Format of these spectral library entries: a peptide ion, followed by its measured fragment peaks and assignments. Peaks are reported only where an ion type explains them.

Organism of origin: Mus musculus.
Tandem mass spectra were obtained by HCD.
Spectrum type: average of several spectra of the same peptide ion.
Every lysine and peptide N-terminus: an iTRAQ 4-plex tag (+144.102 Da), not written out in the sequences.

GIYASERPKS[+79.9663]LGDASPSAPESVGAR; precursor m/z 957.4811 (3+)
- 174.136 (4) "a1";
- 175.119 (5) "y1";
- 202.131 (11) "b1";
- 287.221 (7) "a2";
- 315.215 (10) "b2";
- 450.286 (5) "a3";
- 478.280 (9) "b3";
- 489.278 (7) "y5";
- 549.316 (6) "b4";
- 645.875 (6) "b9^2";
- 680.389 (9) "b10-H3PO4^2";
- 715.373 (11) "y7";
- 736.927 (6) "b11-H3PO4^2";
- 786.411 (4) "y8";
- 822.951 (26) "b13-H3PO4^2";
- 858.471 (6) "b14-H3PO4^2";
- 871.943 (5) "b13^2";
- 893.485 (9) "a7";
- 901.988 (10) "b15-H3PO4^2";
- 921.489 (4) "b7";
- 924.826 (100) "p-H3PO4^3";
- 970.496 (23) "y10";
- 1057.527 (7) "y11";
- 1112.567 (5) "y21-H3PO4^2";
- 1128.566 (19) "y12";
- 1148.103 (5) "y22-H3PO4^2";
- 1229.630 (6) "y23-H3PO4^2";
- 1300.616 (4) "y14"
Conf.: 0.98

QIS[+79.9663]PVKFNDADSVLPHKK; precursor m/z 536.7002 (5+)
- 120.081 (5) "immonium F";
- 145.109 (7) "tag ion";
- 235.119 (4) "PH internal";
- 266.513 (8) "y4^3";
- 273.168 (6) "b1";
- 282.210 (5) "y2^2";
- 291.215 (6) "y1";
- 350.739 (24) "y3^2";
- 399.266 (100) "y4^2";
- 455.272 (15) "b3-H3PO4";
- 455.808 (18) "y5^2";
- 456.316 (8) "y5^2 iso1";
- 462.300 (16) "b6-H3PO4^2";
- 505.343 (4) "y6^2";
- 511.288 (5) "b6^2";
- 548.859 (9) "y7^2";
- 563.412 (9) "y2";
- 606.372 (10) "y8^2";
- 649.344 (6) "KFND internal";
- 650.367 (14) "b9-H3PO4^2";
- 699.356 (8) "b9^2";
- 700.471 (4) "y3";
- 743.400 (8) "b11-H3PO4^2";
- 786.917 (5) "b12-H3PO4^2";
- 792.390 (5) "b11^2";
- 797.524 (13) "y4";
- 826.899 (6) "b12-H2O^2";
- 827.411 (6) "b12-H2O^2 iso1";
- 827.926 (3) "b12-H2O^2 iso2"
Conf.: 0.99